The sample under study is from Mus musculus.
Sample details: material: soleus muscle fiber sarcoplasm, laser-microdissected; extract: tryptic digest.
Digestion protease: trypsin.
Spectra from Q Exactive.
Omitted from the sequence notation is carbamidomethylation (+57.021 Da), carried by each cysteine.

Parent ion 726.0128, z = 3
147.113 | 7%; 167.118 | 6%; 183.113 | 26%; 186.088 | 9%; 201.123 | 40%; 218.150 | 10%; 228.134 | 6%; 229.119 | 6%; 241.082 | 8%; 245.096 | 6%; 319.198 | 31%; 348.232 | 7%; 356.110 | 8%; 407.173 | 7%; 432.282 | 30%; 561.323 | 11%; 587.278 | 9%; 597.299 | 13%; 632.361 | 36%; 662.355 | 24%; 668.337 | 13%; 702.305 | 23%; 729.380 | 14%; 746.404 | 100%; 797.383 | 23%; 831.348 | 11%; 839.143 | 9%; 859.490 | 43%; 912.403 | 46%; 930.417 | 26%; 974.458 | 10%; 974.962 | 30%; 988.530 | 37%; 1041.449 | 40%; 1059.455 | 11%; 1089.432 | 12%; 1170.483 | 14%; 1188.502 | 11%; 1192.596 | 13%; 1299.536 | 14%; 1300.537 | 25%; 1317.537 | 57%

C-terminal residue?
Lysine, symbol K.

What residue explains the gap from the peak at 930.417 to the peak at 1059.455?
Measured gap 129.038 versus residue mass 129.043: a match to glutamate (E).

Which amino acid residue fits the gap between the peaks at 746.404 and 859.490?
The gap comes to 113.086. The residue that fits is leucine or isoleucine (L/I), residue mass 113.084.

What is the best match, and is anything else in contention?
EVTERAEDEEEINAELTAK (0.99)

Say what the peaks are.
{"y1": 147.113, "internal-NA": 186.088, "a2": 201.123, "y2": 218.150, "internal-IN": 228.134, "b2": 229.119, "y3": 319.198, "y4": 432.282, "y5": 561.323, "b5-H2O": 597.299, "y6": 632.361, "b6-H2O": 668.337, "y7-NH3": 729.380, "y7": 746.404, "b7-H2O": 797.383, "y8": 859.490, "b8-H2O": 912.403, "b8": 930.417, "y17 2+": 974.458, "y9": 988.530, "b9-H2O": 1041.449, "b9": 1059.455, "b10-H2O": 1170.483, "b10": 1188.502, "b11-H2O": 1299.536, "b11": 1317.537}

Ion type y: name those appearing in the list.
y1, y2, y3, y4, y5, y6, y7, y8, y9 and y17.

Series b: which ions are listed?
b2, b8, b9, b10 and b11.

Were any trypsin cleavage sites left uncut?
1, on the C-terminal side of R5.

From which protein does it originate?
Myosin-2 (Myh2, G3UW82), residues 928 to 946; number of other genes with the same peptide: 3.